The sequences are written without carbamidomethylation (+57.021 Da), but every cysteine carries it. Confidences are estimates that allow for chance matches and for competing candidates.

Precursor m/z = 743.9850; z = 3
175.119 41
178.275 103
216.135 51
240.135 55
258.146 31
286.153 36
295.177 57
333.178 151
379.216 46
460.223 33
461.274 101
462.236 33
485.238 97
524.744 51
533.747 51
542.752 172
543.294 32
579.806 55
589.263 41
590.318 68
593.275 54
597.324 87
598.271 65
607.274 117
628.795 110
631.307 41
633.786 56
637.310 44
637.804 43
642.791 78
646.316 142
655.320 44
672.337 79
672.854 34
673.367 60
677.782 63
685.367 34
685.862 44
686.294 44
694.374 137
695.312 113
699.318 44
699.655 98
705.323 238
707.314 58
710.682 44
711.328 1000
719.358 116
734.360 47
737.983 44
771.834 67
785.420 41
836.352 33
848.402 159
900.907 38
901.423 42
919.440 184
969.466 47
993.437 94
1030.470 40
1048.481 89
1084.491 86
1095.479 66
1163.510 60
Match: EREKEIS[Phospho]DDEAEEEKGEK
How sure: very strong
Modifications: phosphorylation on S7
Chemical formula: C86H141N24O43P
Calculated monoisotopic mass: 2228.9322 Da
Share of listed intensity explained: 58%
Bond coverage: 12 of 17
Observed mass: 2228.933 Da
Order taken from the database: E1-R2, E3-K4, S7-D8, G16-K18
Marked peaks: 333.18 y_3 | 461.27 y_4 | 590.32 y_5 | 719.36 y_6 | 848.40 y_7 | 919.44 y_8 | 460.22 y_8(2+) | 1048.48 y_9 | 524.74 y_9(2+) | 1163.51 y_10 | 286.15 b_2 | 543.29 b_4 | 672.34 b_5 | 785.42 b_6 | 258.15 y_2-18 | 901.42 y_8-18 | 1030.47 y_9-18 | 969.47 b_8-98 | 485.24 b_8-98(2+) | 1084.49 b_9-98 | 542.75 b_9-98(2+) | 607.27 b_10-98(2+) | 642.79 b_11-98(2+) | 707.31 b_12-98(2+) | 771.83 b_13-98(2+) | 836.35 b_14-98(2+) | 993.44 b_17-98(2+) | 711.33 precursor-98(3+) | 737.98 precursor-18(3+)

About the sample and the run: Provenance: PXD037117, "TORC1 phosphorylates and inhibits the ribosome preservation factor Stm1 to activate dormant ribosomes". Species listed for the study: Saccharomyces cerevisiae and Homo sapiens. The sample: extract: phosphopeptides (Fe(III)-IMAC enrichment). Instrument: Orbitrap Fusion Lumos.